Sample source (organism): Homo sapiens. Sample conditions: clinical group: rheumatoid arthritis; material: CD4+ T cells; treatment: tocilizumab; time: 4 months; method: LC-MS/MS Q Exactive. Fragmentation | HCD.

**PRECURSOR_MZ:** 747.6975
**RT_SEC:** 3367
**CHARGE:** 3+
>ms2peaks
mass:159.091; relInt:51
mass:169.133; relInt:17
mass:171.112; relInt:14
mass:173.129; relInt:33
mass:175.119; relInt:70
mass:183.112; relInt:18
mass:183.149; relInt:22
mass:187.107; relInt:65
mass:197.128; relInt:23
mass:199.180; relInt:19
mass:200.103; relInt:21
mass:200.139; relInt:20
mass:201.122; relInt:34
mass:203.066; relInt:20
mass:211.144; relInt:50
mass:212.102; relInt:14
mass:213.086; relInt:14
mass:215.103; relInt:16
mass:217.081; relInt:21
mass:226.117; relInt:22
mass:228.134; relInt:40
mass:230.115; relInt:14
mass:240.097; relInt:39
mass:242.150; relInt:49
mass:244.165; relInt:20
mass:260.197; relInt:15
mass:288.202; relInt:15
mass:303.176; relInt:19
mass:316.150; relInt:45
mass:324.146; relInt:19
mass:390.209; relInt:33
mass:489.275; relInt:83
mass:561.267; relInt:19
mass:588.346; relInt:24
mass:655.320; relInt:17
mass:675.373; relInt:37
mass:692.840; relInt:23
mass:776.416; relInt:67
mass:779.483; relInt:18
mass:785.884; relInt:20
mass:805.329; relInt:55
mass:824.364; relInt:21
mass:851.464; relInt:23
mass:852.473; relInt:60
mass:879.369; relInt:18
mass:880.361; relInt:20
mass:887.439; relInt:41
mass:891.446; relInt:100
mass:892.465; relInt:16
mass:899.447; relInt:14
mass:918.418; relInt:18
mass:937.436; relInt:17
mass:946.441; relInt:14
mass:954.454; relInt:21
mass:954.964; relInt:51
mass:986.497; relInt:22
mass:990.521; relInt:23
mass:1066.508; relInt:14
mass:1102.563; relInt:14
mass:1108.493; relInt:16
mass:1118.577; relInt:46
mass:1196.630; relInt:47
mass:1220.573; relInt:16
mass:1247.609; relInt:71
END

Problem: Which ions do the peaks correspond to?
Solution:
891.446,y8
489.275,y4
1247.609,y11
175.119,y1
776.416,y7
187.107,SV internal
159.091,immonium W
954.964,y16-17^2
242.150,LQ internal
1118.577,y10
316.150,b3
228.134,QV internal
675.373,y6
390.209,y3
588.346,y5
692.840,y12^2
990.521,y9
217.081,DT internal
203.066,b2
200.139,QV-28 internal
785.884,y13^2
324.146,WH internal
303.176,y2
215.103,VD internal
899.447,y15^2

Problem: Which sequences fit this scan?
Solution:
  SDLQQVWHEQVDTSVVSQR 99%

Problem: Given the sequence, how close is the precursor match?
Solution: The theoretical value, m/z 747.7013, yields a relative error of -5.1 ppm.

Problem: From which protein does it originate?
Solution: Non-homologous end-joining factor 1 (NHEJ1, Q9H9Q4), residues 39 to 57.